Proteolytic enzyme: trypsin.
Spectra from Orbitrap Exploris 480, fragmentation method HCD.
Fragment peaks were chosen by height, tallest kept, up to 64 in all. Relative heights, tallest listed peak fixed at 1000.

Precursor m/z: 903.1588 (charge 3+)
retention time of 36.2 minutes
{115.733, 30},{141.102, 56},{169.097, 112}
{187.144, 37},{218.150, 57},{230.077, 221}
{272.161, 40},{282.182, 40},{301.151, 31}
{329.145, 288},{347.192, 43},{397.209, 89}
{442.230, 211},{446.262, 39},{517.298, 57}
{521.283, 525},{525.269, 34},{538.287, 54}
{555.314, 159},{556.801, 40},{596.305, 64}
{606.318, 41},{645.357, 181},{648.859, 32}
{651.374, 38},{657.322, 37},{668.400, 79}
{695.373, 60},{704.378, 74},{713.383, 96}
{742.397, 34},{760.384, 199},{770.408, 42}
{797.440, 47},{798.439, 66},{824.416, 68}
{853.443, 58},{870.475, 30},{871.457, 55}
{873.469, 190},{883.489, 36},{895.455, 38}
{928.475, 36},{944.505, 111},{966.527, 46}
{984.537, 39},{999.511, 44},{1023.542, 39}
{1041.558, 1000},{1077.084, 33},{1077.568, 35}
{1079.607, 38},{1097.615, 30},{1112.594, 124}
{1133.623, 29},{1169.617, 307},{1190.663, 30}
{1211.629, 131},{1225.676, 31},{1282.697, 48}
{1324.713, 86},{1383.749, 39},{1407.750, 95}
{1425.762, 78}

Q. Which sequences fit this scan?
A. DNVLLLENGKDITIGAPAIDGAAVEAK (high)

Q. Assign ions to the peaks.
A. 141.102 is int(AP-CO), 169.097 is int(AP), 218.150 is y2, 230.077 is b2, 272.161 is int(TIG), 282.182 is int(PAI), 301.151 is a3, 329.145 is b3, 347.192 is y3, 397.209 is int(PAID), 442.230 is b4, 446.262 is y4, 517.298 is y5, 521.283 is y11(2+), 525.269 is int(PAIDGA), 538.287 is b5-NH3, 555.314 is b5, 556.801 is y12(2+), 606.318 is b11(2+), 645.357 is y7, 651.374 is b6-NH3, 668.400 is b6, 704.378 is b13-H2O(2+), 713.383 is b13(2+), 760.384 is y8, 797.440 is b7, 798.439 is b15(2+), 870.475 is y18(2+), 873.469 is y9, 944.505 is y10, 1023.542 is y11-H2O, 1041.558 is y11, 1077.084 is y22(2+), 1112.594 is y12, 1133.623 is y23(2+), 1169.617 is y13, 1211.629 is b11, 1282.697 is y14, 1324.713 is b12, 1383.749 is y15, 1407.750 is b13-H2O, 1425.762 is b13

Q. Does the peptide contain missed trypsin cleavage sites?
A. The missed-cleavage count is 1, with no cut after K10.

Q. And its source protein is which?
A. Large ribosomal subunit protein bL21 (rplU, F0RE87, Cellulophaga lytica), residues 36 to 62.

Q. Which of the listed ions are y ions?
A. y2, y3, y4, y5, y7, y8, y9, y10, y11, y12, y13, y14, y15, y18, y22 and y23.

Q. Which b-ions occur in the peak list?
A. b2, b3, b4, b5, b6, b7, b11, b12, b13 and b15.